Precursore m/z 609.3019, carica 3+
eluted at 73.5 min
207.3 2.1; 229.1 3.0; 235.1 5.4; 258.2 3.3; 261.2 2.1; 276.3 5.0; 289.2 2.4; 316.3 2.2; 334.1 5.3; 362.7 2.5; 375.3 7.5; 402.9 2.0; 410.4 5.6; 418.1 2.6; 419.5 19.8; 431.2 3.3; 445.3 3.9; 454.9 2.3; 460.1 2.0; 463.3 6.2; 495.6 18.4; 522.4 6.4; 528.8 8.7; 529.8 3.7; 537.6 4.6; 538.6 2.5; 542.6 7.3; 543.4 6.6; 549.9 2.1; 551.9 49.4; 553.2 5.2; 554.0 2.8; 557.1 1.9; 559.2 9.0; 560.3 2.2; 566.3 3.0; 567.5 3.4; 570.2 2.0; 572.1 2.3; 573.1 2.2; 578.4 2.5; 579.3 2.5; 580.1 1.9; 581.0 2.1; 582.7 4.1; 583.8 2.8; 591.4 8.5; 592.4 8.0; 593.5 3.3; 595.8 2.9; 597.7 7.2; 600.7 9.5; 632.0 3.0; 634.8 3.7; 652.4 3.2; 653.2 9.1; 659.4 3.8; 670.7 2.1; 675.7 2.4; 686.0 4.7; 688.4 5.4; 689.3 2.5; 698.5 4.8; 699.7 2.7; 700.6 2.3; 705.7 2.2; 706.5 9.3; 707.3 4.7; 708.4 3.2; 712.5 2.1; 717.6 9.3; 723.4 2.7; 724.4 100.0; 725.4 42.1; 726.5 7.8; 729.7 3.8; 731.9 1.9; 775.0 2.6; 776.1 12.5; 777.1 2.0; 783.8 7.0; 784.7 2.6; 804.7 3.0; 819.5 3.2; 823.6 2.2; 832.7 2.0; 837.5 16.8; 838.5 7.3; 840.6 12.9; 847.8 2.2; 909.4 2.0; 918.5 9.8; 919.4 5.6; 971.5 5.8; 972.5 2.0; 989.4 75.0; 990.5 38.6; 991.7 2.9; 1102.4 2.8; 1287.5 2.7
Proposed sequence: FIGLQEDDAIDSFVEK
P(correct): 99%
Could also be: none
Modified residues: none
Elemental formula: C82H124N18O29
Share of listed intensity explained: 68%
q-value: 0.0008
Observed mass: 1824.884 Da
Residues the ladder does not order: F1-I2, G3-L4, D11-S12
Ions assigned: 258.2 [y2-H2O+]; 261.2 [b2+]; 276.3 [y2+]; 375.3 [y3+]; 419.5 [y7++]; 431.2 [b4+]; 454.9 [y8++]; 495.6 [b9++]; 522.4 [y4+]; 551.9 [b10++]; 559.2 [b5+]; 560.3 [b5+ M+1]; 591.4 [y5-H2O+]; 653.2 [b12++]; 688.4 [b6+]; 689.3 [b6+ M+1]; 698.5 [y12++]; 706.5 [y6-H2O+]; 707.3 [y6-H2O+ M+1]; 717.6 [b13-H2O++]; 724.4 [y6+]; 725.4 [y6+ M+1]; 776.1 [b14++]; 819.5 [y7-H2O+]; 837.5 [y7+]; 838.5 [y7+ M+1]; 840.6 [b15++]; 918.5 [b8+]; 919.4 [b8+ M+1]; 989.4 [b9+]; 990.5 [b9+ M+1]

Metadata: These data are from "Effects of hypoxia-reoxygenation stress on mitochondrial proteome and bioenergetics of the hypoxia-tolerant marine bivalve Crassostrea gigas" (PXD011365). Sample origin: Magallana gigas. Sample details: material: gill mitochondria. The digestion used trypsin. Fragmentation technique: CID. Low-resolution MS/MS; allow 0.5 m/z on fragment masses.